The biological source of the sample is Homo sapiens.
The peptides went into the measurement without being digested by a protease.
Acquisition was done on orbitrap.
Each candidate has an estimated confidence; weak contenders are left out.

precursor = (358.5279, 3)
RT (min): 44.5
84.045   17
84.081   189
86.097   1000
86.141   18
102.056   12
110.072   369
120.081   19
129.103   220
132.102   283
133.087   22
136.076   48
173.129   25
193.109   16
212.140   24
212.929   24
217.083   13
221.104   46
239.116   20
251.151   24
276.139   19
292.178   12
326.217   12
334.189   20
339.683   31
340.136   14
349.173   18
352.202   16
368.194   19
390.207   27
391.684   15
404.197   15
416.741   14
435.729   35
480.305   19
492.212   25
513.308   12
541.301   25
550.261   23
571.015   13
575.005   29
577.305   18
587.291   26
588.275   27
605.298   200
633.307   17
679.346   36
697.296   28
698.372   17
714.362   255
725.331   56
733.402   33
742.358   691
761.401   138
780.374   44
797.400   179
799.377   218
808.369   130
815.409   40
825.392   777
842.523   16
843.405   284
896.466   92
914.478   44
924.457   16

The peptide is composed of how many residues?
The peptide is 9 residues long.

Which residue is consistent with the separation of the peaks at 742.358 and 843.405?
With a residue mass of 101.048, threonine (T) matches the gap of 101.047.

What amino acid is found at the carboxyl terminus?
Residue: leucine or isoleucine (L/I).

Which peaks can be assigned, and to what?
132.10 = y1 | 276.14 = b2 | 492.21 = b4 | 605.30 = b5 | 742.36 = b6 | 843.41 = b7 | 212.14 = b2-CH4SO | 541.30 = b5-CH4SO | 587.29 = b5-H2O | 588.28 = b5-NH3 | 725.33 = b6-NH3 | 825.39 = b7-H2O | 924.46 = b8-H2O | 577.31 = a5 | 714.36 = a6 | 815.41 = a7 | 217.08 = int. SE | 221.10 = int. HT-H2O | 239.12 = int. HT | 251.15 = int. IH | 334.19 = int. IHT-H2O | 352.20 = int. IHT | 84.05 = imm. E-H2O | 84.08 = imm. K-NH3 | 86.10 = imm. L/I | 102.06 = imm. E | 110.07 = imm. H

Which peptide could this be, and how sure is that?
KM[Oxidation]SEIHTVL
Chance of being right: 99%

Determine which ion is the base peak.
The peak at m/z 86.097 belongs to imm. L/I, i.e. the immonium ion of leucine or isoleucine.

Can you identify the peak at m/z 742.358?
At m/z 742.358 the ion is b6, which denotes the first 6 residues (KMSEIH), charge 1+.